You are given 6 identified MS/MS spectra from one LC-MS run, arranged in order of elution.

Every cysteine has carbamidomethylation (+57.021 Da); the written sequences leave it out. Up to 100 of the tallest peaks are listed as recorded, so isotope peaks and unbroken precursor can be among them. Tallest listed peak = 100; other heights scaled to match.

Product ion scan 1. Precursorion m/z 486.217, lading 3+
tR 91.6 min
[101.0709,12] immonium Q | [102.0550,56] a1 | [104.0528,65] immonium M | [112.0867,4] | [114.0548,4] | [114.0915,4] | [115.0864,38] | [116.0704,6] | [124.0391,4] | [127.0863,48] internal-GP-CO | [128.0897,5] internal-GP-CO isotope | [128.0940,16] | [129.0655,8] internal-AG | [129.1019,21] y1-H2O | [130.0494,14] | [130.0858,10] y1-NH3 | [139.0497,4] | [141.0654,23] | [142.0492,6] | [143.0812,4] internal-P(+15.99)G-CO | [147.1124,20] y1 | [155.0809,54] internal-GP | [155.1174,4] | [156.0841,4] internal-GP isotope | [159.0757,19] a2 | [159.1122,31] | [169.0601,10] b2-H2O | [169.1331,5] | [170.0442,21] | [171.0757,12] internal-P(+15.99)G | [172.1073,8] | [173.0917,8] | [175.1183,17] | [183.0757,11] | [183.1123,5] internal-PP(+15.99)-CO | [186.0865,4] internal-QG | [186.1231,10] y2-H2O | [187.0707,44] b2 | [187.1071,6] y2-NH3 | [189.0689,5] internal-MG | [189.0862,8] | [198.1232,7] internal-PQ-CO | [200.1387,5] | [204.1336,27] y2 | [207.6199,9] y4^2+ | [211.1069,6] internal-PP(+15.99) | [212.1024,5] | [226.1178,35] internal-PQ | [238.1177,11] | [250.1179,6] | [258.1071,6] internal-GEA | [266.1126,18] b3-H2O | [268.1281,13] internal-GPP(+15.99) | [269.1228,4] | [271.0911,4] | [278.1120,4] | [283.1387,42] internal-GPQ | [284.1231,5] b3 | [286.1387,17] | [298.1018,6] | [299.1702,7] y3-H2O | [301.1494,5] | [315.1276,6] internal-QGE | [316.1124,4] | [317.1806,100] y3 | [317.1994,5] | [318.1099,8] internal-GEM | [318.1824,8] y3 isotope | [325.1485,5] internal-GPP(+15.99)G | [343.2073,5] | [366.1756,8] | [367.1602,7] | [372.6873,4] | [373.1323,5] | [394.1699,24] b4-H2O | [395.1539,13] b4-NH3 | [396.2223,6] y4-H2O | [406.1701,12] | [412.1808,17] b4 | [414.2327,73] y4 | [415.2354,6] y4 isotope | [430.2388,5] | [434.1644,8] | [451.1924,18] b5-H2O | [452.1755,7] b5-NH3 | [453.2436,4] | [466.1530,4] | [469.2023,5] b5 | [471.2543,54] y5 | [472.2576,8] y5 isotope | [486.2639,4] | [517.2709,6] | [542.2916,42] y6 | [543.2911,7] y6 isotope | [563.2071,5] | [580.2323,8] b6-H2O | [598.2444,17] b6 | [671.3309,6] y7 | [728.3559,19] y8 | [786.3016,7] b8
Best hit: EGPQGEMGEAGPP(+15.99)GK
Assignment confidence: secure, 99%
Calculated monoisotopic mass: 1455.6300 Da
Matched intensity: 73%
Bond coverage: 13 of 14
Organism: Brugia malayi
Measured neutral mass: 1455.629 Da

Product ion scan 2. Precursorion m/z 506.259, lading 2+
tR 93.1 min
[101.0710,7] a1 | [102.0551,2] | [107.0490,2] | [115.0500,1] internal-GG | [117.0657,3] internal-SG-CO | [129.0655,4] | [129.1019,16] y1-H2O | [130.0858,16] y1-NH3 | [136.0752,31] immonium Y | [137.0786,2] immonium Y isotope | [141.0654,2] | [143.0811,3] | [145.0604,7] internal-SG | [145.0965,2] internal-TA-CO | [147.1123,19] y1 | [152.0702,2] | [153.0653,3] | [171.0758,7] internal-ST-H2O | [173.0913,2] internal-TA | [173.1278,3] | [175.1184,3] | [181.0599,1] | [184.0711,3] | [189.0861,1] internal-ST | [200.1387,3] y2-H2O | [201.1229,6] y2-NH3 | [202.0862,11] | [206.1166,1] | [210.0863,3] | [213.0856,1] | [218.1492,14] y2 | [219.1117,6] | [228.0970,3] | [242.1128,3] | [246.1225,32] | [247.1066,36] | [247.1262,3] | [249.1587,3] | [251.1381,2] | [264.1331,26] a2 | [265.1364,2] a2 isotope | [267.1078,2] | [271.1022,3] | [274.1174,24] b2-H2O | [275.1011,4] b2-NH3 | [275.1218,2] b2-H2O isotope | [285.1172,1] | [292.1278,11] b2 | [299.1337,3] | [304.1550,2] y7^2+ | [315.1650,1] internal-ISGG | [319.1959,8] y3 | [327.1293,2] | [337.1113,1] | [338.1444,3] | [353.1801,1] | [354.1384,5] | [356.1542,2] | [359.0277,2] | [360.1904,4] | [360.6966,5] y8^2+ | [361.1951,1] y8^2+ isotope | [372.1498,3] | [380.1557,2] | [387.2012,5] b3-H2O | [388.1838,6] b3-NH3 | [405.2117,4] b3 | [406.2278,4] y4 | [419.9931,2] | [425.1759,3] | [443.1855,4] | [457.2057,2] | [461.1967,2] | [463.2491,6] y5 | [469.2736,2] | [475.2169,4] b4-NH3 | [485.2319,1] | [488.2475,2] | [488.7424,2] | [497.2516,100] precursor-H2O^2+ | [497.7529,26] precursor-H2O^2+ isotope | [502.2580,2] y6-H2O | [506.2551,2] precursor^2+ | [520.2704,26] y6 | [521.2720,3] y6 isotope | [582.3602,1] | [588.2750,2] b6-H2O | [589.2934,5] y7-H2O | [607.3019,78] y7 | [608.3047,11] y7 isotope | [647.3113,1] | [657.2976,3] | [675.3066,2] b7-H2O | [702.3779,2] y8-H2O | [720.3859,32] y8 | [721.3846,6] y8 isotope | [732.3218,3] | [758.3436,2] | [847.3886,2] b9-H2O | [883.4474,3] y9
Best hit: QYISGGSTAK
Assignment confidence: secure, 99%
Calculated monoisotopic mass: 1010.5033 Da
Matched intensity: 74%
Bond coverage: 9 of 9
Organism: Brugia malayi
Measured neutral mass: 1010.503 Da

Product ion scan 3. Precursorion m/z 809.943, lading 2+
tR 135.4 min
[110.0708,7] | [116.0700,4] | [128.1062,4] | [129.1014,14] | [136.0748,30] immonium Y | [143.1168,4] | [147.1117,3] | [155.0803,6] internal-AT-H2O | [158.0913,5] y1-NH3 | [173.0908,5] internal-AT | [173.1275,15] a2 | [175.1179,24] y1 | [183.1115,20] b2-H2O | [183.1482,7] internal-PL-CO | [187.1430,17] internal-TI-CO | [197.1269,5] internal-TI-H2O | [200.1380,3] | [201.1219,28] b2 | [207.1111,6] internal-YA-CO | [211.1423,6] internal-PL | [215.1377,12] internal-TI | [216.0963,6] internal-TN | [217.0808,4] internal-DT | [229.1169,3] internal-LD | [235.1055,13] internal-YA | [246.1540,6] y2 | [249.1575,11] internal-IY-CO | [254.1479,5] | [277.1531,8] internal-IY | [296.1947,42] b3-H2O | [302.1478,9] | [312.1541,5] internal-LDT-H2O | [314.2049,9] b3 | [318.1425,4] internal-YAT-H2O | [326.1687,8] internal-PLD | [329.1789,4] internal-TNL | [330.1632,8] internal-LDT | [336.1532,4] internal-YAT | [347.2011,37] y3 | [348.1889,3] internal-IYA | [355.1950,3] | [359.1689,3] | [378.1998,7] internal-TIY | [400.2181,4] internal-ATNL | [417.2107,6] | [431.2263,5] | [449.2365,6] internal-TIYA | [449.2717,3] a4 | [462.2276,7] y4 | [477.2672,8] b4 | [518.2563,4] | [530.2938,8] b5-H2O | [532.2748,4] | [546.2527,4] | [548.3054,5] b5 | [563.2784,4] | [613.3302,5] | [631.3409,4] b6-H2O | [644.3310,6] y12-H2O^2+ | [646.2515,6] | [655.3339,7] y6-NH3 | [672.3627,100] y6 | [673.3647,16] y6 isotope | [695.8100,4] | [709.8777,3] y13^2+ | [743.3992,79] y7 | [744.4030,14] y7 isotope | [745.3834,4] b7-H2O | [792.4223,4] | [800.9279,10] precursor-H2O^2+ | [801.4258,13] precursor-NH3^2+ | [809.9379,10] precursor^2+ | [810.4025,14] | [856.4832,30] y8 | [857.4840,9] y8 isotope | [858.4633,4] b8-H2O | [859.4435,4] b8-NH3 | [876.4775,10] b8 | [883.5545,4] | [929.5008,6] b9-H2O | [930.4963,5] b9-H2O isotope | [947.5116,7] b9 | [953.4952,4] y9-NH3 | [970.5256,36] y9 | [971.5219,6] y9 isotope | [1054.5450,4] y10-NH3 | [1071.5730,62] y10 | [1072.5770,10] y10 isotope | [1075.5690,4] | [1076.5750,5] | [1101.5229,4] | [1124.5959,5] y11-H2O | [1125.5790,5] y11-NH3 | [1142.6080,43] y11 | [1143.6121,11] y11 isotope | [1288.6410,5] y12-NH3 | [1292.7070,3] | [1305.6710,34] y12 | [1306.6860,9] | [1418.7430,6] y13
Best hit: VTIYATNLAPLDTAR
Assignment confidence: secure, 99%
Calculated monoisotopic mass: 1617.8726 Da
Matched intensity: 87%
Bond coverage: 12 of 14
Organism: Brugia malayi
Measured neutral mass: 1617.871 Da

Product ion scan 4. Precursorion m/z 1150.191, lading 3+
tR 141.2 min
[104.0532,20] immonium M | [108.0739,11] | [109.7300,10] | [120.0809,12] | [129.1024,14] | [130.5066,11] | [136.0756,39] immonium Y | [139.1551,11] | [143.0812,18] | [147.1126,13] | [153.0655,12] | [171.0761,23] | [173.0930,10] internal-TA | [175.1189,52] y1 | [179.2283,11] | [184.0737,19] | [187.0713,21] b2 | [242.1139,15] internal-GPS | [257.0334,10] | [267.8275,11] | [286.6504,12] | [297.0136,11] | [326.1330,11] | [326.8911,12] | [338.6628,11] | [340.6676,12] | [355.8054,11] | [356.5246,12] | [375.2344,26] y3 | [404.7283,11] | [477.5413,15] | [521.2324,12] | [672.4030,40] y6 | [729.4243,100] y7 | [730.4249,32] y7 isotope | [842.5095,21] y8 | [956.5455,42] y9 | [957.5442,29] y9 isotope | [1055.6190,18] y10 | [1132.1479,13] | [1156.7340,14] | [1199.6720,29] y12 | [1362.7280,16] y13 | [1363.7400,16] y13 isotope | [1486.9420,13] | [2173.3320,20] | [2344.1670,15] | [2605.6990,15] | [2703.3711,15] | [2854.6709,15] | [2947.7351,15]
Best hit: ADMNGDYTCTATNIVGEASDYGSVNIGPSLTVR
Assignment confidence: probable, 90%
Calculated monoisotopic mass: 3447.5559 Da
Matched intensity: 54%
Bond coverage: 10 of 32
Measured neutral mass: 3447.551 Da

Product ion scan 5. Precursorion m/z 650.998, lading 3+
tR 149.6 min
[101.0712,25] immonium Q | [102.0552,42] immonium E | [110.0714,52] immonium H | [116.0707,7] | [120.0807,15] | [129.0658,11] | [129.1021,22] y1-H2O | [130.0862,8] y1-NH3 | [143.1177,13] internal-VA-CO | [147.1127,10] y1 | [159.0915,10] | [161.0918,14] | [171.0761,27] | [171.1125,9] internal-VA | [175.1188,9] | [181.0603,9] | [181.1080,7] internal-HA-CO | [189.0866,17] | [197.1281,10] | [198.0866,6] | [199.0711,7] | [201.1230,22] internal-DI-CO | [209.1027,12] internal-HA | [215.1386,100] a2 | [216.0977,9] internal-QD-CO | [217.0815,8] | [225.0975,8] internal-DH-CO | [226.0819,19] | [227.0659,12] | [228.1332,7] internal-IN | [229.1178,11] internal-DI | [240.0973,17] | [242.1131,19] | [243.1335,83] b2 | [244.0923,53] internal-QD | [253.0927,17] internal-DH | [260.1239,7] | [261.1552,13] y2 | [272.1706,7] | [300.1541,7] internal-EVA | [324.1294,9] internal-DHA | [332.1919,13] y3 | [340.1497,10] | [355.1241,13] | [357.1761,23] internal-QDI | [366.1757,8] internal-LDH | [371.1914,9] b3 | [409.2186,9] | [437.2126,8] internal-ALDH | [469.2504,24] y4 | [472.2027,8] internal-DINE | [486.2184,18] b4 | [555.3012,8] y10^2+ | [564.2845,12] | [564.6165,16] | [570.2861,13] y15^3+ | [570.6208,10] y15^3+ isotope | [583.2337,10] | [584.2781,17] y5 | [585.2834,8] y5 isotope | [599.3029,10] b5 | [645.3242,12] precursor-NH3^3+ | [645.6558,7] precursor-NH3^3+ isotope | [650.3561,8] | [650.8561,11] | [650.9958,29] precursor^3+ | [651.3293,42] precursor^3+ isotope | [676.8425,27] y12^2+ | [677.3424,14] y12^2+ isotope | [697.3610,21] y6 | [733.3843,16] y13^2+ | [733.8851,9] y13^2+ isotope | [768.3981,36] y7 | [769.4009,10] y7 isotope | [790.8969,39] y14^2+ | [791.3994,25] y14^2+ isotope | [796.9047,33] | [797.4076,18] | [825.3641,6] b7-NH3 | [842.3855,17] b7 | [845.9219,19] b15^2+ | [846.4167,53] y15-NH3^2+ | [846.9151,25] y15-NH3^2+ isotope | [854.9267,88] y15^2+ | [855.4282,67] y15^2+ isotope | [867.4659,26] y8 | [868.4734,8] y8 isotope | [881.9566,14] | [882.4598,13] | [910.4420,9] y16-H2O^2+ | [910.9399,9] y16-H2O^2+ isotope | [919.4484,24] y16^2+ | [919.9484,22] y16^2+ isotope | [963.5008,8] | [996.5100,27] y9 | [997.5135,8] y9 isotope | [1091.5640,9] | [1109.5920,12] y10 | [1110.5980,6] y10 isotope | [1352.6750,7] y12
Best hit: LEQDINELEVALDHANK
Assignment confidence: secure, 99%
Calculated monoisotopic mass: 1949.9694 Da
Matched intensity: 78%
Bond coverage: 15 of 16
Organism: Brugia malayi
Measured neutral mass: 1949.972 Da

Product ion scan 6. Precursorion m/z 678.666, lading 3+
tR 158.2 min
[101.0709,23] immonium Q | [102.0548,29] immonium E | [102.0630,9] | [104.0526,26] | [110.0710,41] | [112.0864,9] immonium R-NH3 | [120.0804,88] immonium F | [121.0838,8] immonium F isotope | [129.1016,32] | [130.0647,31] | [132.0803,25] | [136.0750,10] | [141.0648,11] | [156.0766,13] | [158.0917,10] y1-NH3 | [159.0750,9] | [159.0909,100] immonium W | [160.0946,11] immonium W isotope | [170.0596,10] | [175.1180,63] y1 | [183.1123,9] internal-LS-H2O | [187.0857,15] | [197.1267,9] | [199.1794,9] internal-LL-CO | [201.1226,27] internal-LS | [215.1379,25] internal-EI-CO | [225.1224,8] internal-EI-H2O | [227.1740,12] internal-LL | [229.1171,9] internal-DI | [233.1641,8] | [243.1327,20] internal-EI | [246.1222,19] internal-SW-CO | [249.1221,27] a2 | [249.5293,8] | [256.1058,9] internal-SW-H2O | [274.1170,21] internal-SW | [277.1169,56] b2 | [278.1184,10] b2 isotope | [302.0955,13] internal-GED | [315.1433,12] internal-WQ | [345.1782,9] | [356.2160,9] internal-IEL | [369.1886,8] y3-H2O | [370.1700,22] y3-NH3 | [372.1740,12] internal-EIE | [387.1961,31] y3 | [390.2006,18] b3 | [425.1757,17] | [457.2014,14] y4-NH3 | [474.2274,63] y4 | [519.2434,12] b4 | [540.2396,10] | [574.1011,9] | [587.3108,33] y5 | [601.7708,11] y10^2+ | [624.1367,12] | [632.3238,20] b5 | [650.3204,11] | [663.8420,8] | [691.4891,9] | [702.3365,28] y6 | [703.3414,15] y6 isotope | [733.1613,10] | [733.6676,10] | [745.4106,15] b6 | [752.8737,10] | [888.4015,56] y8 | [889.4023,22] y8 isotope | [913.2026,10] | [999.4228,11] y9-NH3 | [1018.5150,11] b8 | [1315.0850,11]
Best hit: FEIELLSWQGEDISPDR
Assignment confidence: secure, 99%
Calculated monoisotopic mass: 2032.9742 Da
Matched intensity: 72%
Bond coverage: 13 of 16
Measured neutral mass: 2032.976 Da

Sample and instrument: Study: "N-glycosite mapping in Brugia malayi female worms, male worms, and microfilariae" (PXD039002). Organism of origin: Brugia malayi. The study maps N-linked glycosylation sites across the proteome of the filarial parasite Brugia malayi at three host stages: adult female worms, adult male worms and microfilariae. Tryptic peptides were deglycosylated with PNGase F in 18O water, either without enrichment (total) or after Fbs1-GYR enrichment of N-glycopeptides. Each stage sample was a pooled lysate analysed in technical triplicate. Conditions of this sample: material: whole worms; time: adult male; treatment: PNGase F deglycosylation in 18O water; extract: total tryptic peptides (no enrichment). The protease used was trypsin. MS used: Q Exactive.